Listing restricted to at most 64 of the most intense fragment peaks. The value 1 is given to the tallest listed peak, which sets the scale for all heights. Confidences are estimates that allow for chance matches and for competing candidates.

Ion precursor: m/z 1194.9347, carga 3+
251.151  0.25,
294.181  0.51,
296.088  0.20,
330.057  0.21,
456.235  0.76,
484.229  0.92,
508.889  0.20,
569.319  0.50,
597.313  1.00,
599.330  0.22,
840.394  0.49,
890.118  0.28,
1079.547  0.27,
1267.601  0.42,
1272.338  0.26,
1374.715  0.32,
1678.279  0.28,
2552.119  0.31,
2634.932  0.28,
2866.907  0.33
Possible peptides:
#1 AGFAHLQDLEGQIQIYVRKDSVGDDQYEIFK (tentative, 60%)
Assigned peaks: b6 597.313 | b5 484.229 | a5 456.235 | y2 294.181 | a6 569.319 | b8 840.394 | b12 1267.601 | int(HL) 251.151

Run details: Proteins were proteolysed with trypsin.